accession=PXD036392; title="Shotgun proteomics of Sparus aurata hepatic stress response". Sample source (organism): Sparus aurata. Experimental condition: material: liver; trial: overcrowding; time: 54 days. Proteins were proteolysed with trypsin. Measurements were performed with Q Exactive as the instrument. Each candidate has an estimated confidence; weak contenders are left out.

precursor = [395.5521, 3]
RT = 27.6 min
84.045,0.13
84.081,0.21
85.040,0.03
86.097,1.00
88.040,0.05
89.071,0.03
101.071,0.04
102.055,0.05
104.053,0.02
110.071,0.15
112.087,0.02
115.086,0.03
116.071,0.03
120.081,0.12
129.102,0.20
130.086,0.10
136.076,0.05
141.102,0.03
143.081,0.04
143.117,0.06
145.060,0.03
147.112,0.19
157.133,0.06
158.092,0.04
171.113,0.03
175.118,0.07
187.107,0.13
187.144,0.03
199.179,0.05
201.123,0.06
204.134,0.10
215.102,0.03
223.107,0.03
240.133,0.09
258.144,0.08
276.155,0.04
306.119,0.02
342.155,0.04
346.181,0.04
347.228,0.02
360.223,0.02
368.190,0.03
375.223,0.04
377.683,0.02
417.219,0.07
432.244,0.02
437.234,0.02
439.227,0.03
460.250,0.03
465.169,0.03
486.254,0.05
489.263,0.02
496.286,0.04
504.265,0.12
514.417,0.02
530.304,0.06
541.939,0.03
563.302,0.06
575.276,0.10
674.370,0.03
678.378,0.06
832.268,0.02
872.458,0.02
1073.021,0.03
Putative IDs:
#1 IAQGHFVVEGK, probability 99%
PTMs: none
Elemental formula: C54H85N15O15
Mass error: -0.4 ppm
Bond coverage: 5 of 10
Protein match: Aldose 1-epimerase (GALM, A0A671WL13)
Location: 82-92
Observed mass: 1183.634 Da
Order not fixed by the main ion series: I1-Q3, G4-H5, F6-V7, V8-E9
Peak annotations:
  147.112 y_1
  204.134 y_2
  432.244 y_4
  678.378 y_6
  872.458 y_8
  129.102 y_1-18
  130.086 y_1-17
  187.107 y_2-17
  157.133 a_2
  342.155 int(GHF)
  84.045 immonium E-18
  84.081 immonium K-17
  86.097 immonium L/I
  101.071 immonium Q
  102.055 immonium E
  110.071 immonium H
  120.081 immonium F